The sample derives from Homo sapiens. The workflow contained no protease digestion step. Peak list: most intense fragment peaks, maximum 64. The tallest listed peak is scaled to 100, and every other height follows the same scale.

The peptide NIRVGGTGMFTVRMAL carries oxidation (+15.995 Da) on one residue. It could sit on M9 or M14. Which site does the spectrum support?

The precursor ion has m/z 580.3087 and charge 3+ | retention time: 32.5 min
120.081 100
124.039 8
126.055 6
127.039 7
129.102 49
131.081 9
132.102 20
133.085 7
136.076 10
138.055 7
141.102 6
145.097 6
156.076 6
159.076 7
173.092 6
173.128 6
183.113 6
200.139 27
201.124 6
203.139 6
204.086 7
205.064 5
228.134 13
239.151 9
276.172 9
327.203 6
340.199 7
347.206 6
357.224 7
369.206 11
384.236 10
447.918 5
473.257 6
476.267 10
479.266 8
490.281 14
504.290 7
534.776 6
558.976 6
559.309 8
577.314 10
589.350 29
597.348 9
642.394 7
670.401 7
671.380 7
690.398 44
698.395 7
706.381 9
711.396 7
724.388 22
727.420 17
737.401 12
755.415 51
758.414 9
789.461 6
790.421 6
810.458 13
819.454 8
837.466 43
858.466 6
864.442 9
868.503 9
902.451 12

It is on M9, making the peptide NIRVGGTGM[+15.9949]FTVRMAL. Supporting ion data: y5 at 589.350, y6 at 690.398 and y7 at 837.466. Fit: M9, not M14.

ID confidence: near certain
Assignments: 132.102 is y1; 203.139 is y2; 490.281 is y4; 589.350 is y5; 690.398 is y6; 837.466 is y7; 228.134 is b2; 384.236 is b3; 597.348 is b6; 698.395 is b7; 755.415 is b8; 902.451 is b9; 473.257 is y4-NH3; 819.454 is y7-H2O; 737.401 is b8-H2O; 369.206 is b8-H2O²⁺; 200.139 is a2; 670.401 is a7; 727.420 is a8; 558.976 is precursor-CH4SO³⁺; 131.081 is internal-GT-CO; 159.076 is internal-GT; 173.128 is internal-TV-CO; 183.113 is internal-TV-H2O; 201.124 is internal-TV; 205.064 is internal-GM[+15.9949]; 357.224 is internal-TVR; 504.290 is internal-FTVR; 120.081 is F immonium; 559.309 is precursor-CH4SO³⁺ M+1